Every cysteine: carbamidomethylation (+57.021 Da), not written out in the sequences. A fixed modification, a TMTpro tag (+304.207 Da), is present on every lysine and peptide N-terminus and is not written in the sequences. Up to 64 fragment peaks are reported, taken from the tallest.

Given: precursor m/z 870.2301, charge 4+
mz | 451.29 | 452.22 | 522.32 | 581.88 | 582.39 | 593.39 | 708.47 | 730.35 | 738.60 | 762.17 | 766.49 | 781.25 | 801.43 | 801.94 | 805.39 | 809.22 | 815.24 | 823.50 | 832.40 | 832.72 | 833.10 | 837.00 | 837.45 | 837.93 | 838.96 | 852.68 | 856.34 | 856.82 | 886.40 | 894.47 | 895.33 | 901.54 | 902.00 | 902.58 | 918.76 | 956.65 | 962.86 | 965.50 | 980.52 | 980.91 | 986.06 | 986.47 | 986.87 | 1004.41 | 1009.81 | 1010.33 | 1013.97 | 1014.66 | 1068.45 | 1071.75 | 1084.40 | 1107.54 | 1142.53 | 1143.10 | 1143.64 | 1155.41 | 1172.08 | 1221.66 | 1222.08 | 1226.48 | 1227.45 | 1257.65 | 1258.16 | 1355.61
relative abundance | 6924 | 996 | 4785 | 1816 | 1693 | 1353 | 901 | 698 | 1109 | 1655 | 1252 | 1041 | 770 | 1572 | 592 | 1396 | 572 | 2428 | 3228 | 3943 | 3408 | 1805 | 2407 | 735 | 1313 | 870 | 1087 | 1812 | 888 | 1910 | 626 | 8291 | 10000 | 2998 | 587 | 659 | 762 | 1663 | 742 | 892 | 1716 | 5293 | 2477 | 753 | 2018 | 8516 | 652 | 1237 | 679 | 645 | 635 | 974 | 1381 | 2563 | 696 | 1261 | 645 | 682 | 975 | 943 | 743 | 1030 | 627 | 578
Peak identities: 451.29 is y1; 452.22 is y1 M+1; 522.32 is y2; 581.88 is b6^2+; 593.39 is y3; 708.47 is y4; 762.17 is y14^2+; 801.94 is b11^2+; 805.39 is y5-H2O; 823.50 is y5; 837.00 is b12^2+; 838.96 is y16^2+; 894.47 is y6; 895.33 is y6 M+1; 902.00 is b13^2+; 965.50 is y7; 1010.33 is y20^2+; 1013.97 is b16^2+; 1071.75 is b17^2+; 1107.54 is b18^2+; 1143.10 is b19^2+; 1222.08 is b21^2+; 1257.65 is b22^2+
Sequence: LGVGVKPEAAAAEPGADAAGTAAADDAAK, 99%
PTMs: only the fixed ones
Chemical formula: C132[13C]21H252N34[15N]6O50
Theoretical neutral mass: 3476.8933 Da
Precursor mass error: -0.6 ppm
Backbone bonds with an ion: 18 of 28
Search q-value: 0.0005
From protein: Protein RecA (recA, A0A291QH82)
Measured neutral mass: 3476.891 Da
Order taken from the database: L1-K6, P7-A9, P14-G15, G20-T21

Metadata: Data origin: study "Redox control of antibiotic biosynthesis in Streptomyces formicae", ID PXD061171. The analysed material came from Streptomyces formicae. Sample conditions: material: whole-cell biomass; medium: SFM agar; time: 5 days growth. For digestion, trypsin was used. For these measurements the instrument was Orbitrap Eclipse and fragmentation was done by CID. Fragment masses are of low resolution, good to about 0.5 m/z.